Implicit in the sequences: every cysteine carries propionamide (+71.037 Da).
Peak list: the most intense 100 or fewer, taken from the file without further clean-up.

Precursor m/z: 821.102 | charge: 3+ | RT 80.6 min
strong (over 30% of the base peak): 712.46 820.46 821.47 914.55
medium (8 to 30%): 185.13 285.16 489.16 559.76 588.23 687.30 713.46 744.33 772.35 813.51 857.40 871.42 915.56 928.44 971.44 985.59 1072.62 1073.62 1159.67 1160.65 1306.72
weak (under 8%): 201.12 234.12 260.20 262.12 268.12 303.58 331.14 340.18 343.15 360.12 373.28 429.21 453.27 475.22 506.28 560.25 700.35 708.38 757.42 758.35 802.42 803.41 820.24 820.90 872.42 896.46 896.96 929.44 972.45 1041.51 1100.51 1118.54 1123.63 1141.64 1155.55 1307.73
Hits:
1. ALPDM[+15.9949]EVVGLNFSSATTPELLLK: 99%
Calculated monoisotopic mass: 2460.2822 Da; Share of listed intensity explained: 44%; Species: Bos taurus; Precursor neutral mass: 2460.284 Da
Peaks accounted for:
185.13: b2
234.12: int. NF-CO
260.20: y2
262.12: int. NF
285.16: int. GLN
360.12: int. PDM[+15.9949]
373.28: y3
475.22: int. M[+15.9949]EVV
489.16: int. PDM[+15.9949]E
588.23: int. PDM[+15.9949]EV
687.30: int. PDM[+15.9949]EVV
712.46: y6
713.46: y6 iso1
772.35: b7
813.51: y7
871.42: b8
872.42: b8 iso1
914.55: y8
915.56: y8 iso1
928.44: b9
929.44: b9 iso1
985.59: y9
1072.62: y10
1073.62: y10 iso1
1141.64: y11-H2O
1306.72: y12
1307.73: y12 iso1

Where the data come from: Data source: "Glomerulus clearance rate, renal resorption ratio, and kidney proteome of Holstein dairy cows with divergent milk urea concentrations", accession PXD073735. Sample species: Bos taurus. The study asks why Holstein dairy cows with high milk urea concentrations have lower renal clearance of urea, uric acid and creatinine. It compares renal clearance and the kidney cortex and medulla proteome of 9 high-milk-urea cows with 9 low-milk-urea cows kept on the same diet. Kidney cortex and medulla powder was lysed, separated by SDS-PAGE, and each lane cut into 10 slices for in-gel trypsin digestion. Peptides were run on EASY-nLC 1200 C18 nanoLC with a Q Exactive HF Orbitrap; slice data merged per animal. Protease: trypsin. Mass spectrometer used: Q Exactive HF.